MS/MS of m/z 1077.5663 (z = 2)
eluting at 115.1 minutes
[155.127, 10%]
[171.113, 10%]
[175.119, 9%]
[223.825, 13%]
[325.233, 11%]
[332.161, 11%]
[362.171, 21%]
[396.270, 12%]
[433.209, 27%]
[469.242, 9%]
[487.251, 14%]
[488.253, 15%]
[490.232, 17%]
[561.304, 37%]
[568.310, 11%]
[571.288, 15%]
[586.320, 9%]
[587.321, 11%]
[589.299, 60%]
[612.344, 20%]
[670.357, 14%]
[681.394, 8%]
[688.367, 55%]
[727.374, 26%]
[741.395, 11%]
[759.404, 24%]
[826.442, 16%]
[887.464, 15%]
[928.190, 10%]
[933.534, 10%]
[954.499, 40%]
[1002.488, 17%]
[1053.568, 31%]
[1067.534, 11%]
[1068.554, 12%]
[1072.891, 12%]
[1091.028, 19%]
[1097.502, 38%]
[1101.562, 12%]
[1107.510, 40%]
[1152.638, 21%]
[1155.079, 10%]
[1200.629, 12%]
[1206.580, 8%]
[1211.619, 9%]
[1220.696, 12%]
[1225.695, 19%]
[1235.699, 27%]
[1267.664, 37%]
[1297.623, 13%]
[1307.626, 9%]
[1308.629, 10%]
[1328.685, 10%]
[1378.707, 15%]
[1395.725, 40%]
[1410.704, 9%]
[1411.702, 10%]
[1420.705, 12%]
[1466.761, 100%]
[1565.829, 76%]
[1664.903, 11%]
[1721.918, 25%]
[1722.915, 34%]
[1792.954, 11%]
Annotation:
* 155.127 = y1 +K(+8)
* 325.233 = y3 +AV
* 396.270 = y4 +A
* 612.344 = y6 +SE
* 727.374 = y7 +D
* 826.442 = y8 +V
* 954.499 = y9 +Q
* 1053.568 = y10 +V
* 1152.638 = y11 +V
* 1267.664 = y12 +D
* 1395.725 = y13 +Q
* 1466.761 = y14 +A
* 1565.829 = y15 +V
* 1664.903 = y16 +V
* 1721.918 = y17 +G
* 1792.954 = y18 +A
* 362.171 = b3 +TPY
* 433.209 = b4 +A
* 490.232 = b5 +G
* 589.299 = b6 +V
* 688.367 = b7 +V
* 759.404 = b8 +A
* 887.464 = b9 +Q
* 1002.488 = b10 +D
* 1101.562 = b11 +V
* 1200.629 = b12 +V
* 1328.685 = b13 +Q
* 568.310 = y11-17^2
* 1378.707 = y13-17
* 571.288 = b6-18
* 670.357 = b7-18
* 741.395 = b8-18
* 171.113 = a2
* 561.304 = a6
* 1068.554 = p-18^2
* 332.161 = PYA internal
* 488.253 = PYAGV internal
* 587.321 = PYAGVV internal
* 1722.915 = y17 iso1
Possible sequences: {"TPYAGVVAQDVVQVDSEAAVK(+8)": "almost certain, 99%"}
Elemental formula: C88[13C]6H152N22[15N]2O33
Theoretical neutral mass: 2153.1096 Da
Precursor error: +3.9 ppm
Observed mass: 2153.118 Da
Residues the ladder does not order: T1-Y3, S16-E17, A19-V20

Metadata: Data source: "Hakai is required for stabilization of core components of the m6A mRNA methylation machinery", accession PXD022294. Sampled organism(s): Drosophila melanogaster. Conditions of this sample: strain: S2R+; material: cells; silac mix: Hakai knockdown (heavy) vs lacZ control knockdown (light), forward. Digested with trypsin. Spectra from Q Exactive Plus, fragmentation method HCD.